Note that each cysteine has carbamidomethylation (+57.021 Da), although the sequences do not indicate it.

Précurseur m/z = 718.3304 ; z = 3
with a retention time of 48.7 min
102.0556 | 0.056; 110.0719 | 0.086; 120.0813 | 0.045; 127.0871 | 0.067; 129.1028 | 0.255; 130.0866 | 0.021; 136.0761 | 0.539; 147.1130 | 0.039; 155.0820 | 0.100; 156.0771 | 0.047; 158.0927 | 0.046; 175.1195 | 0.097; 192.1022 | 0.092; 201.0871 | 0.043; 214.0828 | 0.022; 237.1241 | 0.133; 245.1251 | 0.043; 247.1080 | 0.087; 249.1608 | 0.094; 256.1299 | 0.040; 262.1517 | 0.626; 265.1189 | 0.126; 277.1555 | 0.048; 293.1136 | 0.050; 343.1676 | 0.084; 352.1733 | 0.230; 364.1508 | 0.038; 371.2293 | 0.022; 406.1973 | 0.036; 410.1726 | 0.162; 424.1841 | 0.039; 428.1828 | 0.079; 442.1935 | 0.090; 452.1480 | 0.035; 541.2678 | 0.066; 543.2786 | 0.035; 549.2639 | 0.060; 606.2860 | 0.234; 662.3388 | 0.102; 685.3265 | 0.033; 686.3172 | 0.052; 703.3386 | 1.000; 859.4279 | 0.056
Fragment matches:
- E immonium, 102.0556
- internal PG-CO, 127.0871
- Y immonium, 136.0761
- internal PG, 155.0820
- y1-NH3, 158.0927
- y1, 175.1195
- internal EA, 201.0871
- a2, 237.1241
- y2-NH3, 245.1251
- b2-H2O, 247.1080
- internal YI-CO, 249.1608
- internal PGT, 256.1299
- y2, 262.1517
- b2, 265.1189
- internal YI, 277.1555
- internal YE, 293.1136
- y7-H2O²⁺, 343.1676
- y7²⁺, 352.1733
- internal YEA, 364.1508
- internal IYE, 406.1973
- b3-H2O, 410.1726
- b3, 428.1828
- internal PGTAD, 442.1935
- b4, 541.2678
- y5, 549.2639
- y6, 606.2860
- y7-H2O, 685.3265
- b5-H2O, 686.3172
- y7, 703.3386
- y9, 859.4279
Proposed peptide: YTYIYEAESSSGVPGTADSR
Probability: 0.90
Modified residues: none | Intensity explained: 84% | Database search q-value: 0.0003 | Measured neutral mass: 2151.969 Da | Residues whose order the peaks leave open: Y1-T2, Y5-S11, G12-V13, T16-D18

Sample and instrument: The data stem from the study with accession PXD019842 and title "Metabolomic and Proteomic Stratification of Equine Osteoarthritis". The sample was prepared from Equus caballus. Sample conditions: material: synovial fluid; extract: ProteoMiner depleted. The proteins underwent trypsin digestion. The mass spectrometer was Q Exactive.